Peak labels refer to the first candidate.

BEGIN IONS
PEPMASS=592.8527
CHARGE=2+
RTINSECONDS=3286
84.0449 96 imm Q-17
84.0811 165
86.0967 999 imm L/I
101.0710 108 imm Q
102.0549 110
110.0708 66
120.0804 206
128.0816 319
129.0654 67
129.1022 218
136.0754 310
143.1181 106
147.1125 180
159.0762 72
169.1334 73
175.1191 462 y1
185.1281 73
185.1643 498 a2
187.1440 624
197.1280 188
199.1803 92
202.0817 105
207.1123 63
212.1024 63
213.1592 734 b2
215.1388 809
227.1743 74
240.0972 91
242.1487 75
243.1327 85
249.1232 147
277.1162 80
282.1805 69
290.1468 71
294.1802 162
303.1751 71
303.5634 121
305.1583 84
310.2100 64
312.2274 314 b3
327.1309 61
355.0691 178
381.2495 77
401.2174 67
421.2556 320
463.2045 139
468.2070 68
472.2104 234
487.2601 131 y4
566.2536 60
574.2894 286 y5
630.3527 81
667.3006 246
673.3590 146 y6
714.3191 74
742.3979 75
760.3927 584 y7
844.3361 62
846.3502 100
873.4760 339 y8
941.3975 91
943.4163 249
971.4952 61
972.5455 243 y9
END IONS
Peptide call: LVVISVSPQSR
Probability correct: 0.99
Elemental formula: C52H93N15O16
Error: -1.4 ppm
Intensity explained: 40%
Observed mass: 1183.691 Da
Stretches of unproven order: L1-V2, P8-S10

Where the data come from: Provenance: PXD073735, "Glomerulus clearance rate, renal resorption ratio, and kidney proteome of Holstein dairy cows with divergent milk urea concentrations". organism=Bos taurus. The sample: strain: German Holstein; material: kidney cortex and medulla; medium: total mixed ration, 15% crude protein. The enzyme used for digestion was trypsin. Source instrument: Q Exactive HF.